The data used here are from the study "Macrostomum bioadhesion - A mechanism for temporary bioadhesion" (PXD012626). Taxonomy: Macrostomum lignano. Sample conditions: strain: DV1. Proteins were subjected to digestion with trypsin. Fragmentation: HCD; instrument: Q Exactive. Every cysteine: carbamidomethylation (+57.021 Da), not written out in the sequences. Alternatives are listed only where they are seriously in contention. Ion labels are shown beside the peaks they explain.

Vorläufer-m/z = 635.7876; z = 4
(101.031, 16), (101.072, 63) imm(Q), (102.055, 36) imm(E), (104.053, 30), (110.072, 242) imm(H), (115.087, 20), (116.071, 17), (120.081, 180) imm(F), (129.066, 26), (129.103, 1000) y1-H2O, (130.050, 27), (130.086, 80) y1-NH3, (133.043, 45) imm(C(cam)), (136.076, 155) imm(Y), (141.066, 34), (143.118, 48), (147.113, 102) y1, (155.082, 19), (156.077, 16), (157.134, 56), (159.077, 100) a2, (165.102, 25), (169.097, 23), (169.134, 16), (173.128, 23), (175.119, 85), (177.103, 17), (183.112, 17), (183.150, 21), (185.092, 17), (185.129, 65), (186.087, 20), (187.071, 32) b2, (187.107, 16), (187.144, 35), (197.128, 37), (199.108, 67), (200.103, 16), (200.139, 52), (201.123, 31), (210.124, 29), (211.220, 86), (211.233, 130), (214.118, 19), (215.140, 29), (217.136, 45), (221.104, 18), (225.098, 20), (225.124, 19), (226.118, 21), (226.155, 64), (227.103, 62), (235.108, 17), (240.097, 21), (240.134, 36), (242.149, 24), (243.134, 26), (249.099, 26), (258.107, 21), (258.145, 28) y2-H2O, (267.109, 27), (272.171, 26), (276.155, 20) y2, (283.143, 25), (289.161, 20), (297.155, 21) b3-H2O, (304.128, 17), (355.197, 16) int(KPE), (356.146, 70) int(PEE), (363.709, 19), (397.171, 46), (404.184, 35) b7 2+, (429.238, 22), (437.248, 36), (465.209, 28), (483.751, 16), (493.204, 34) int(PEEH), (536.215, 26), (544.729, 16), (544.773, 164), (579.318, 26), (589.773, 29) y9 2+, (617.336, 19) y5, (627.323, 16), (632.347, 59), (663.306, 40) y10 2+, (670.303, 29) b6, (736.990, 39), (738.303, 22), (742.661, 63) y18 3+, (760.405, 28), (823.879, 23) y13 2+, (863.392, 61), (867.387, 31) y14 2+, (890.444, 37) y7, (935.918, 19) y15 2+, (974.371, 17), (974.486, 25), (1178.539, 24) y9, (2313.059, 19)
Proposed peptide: DAKPEEHSGTYFCQCIRGQEK (almost certain, 99%)
Modifications: only the fixed ones
Theoretical neutral mass: 2539.1220 Da
Precursor mass error: -0.3 ppm
Cleavages seen: 11 of 20
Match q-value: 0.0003
Neutral mass: 2539.121 Da
Order not shown by the fragments: D1-A2, P4-E6, G9-Y11, C13-Q14, C15-I16, R17-Q19